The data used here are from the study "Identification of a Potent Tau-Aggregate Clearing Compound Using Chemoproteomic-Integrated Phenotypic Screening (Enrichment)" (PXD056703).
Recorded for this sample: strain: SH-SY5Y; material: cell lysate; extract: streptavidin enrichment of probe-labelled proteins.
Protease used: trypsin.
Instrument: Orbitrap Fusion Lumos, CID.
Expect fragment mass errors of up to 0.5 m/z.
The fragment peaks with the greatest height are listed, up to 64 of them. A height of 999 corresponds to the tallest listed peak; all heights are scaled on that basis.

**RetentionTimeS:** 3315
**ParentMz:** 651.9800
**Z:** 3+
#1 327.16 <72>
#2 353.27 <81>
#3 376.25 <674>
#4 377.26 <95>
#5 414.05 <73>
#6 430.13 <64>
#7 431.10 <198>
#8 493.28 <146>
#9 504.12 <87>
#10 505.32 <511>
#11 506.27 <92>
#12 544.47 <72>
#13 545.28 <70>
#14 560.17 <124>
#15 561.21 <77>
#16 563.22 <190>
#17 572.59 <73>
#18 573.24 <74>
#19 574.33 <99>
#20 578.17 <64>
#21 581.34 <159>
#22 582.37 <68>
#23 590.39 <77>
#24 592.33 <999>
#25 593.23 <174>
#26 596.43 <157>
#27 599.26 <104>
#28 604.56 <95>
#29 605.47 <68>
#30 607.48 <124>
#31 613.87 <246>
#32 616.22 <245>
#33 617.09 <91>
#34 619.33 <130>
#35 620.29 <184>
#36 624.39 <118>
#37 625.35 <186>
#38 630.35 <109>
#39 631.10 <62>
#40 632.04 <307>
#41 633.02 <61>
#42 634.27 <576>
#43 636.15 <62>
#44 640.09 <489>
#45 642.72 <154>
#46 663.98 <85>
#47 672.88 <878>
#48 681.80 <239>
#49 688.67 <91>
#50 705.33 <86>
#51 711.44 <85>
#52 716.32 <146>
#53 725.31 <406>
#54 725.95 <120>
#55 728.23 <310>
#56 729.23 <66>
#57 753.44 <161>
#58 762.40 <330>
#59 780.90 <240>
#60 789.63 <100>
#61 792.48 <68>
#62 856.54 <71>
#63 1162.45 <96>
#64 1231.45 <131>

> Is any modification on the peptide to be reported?
Yes; a TMT 6/10/11-plex tag on K16.

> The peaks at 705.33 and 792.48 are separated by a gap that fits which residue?
The step is 87.15; serine (S) has residue mass 87.03 and matches it.

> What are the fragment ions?
376.25 = y1 +K[TMT6plex], 505.32 = y2 +E, 592.33 = y3 +S, 705.33 = y4 +L, 353.27 = y4++, 792.48 = y5 +S, 563.22 = y8++ +DSM, 613.87 = y9++ +T, 762.40 = y12++ +PAE, 431.10 = b4, 599.26 = b6 +PA, 728.23 = b7 +E, 1162.45 = b11, 625.35 = b12++ +S, 681.80 = b13++ +L, 725.31 = b14++ +S, 574.33 = y3-H2O, 753.44 = y12-H2O++, 414.05 = b4-NH3, 1231.45 = b12-H2O, 616.22 = b12-H2O++, 672.88 = b13-H2O++, 716.32 = b14-H2O++, 780.90 = b15-H2O++, 377.26 = y1 isotope, 506.27 = y2 isotope, 593.23 = y3 isotope, 729.23 = b7 isotope

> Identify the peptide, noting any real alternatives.
QSSQPAETDSMSLSEK[TMT6plex]
Est. probability: 99%

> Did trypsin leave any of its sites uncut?
None.

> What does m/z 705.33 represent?
Peak at m/z 705.33, assigned y4: the last 4 residues (LSEK), charge 1+.

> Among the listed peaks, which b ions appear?
b4, b6, b7, b11, b12, b13 and b14.

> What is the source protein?
Zinc finger C3HC-type protein 1 (ZC3HC1, Q86WB0), residues 470 to 485.